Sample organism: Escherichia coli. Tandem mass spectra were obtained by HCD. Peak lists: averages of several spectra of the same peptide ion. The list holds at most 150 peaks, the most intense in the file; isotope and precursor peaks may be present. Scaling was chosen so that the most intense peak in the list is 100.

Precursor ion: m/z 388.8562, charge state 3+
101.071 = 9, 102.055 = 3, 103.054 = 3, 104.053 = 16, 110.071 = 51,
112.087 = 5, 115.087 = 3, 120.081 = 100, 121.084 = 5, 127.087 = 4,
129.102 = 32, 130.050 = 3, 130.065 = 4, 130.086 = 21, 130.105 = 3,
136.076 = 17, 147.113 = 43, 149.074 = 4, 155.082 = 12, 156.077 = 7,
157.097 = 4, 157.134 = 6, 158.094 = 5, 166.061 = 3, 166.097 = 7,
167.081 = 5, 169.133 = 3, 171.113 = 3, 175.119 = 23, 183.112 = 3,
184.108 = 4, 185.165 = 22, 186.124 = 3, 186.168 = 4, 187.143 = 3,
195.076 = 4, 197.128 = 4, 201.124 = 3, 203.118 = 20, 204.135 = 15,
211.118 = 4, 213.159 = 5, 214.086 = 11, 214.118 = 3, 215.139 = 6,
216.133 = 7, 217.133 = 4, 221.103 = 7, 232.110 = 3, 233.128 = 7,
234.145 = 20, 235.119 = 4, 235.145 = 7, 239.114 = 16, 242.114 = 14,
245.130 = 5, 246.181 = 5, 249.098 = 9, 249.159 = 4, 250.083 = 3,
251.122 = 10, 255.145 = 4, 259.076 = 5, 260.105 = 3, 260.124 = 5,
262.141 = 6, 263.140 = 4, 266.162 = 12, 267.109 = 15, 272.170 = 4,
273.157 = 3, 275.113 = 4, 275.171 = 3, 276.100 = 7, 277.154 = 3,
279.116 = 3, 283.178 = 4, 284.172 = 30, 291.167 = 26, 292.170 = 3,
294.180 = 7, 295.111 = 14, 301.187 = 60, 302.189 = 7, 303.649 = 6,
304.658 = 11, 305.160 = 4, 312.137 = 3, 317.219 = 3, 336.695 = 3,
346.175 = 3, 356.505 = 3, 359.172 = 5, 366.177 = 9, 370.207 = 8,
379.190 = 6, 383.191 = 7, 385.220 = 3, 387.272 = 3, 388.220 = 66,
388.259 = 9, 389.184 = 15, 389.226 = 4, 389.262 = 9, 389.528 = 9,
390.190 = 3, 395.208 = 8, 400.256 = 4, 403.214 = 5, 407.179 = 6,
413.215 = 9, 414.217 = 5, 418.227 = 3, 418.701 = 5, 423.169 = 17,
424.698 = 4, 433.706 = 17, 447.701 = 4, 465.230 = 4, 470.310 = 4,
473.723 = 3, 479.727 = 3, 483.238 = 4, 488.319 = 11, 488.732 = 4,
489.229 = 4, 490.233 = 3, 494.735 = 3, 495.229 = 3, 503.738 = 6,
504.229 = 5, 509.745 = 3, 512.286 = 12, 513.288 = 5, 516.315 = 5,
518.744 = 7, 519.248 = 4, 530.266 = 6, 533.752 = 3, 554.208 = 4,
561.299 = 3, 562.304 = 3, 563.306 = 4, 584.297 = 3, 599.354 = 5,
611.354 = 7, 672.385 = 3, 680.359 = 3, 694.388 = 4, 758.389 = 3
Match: FM[Oxidation]QMVVEHK
ID confidence: likely, 65%
Other possibilities: FMQM[Oxidation]VVEHK, long shot, 35%
Source protein: Xylose isomerase (xylA, P00944)
Residues: 212-220
Fragment assignments (first sequence): y1 = 147.113; y2 = 284.172; y3 = 413.215; y4 = 512.286; y5 = 611.354; b2 = 295.111; b3 = 423.169; b4 = 554.208; y1-H2O = 129.102; y1-NH3 = 130.086; y2-H2O = 266.162; y3-H2O = 395.208; b3-CH4SO = 359.172; internal VEH = 366.177; imm(Q) = 101.071; imm(E) = 102.055; imm(M) = 104.053; imm(H) = 110.071; imm(F) = 120.081; imm(F) iso1 = 121.084; y3 iso1 = 414.217; y4 iso1 = 513.288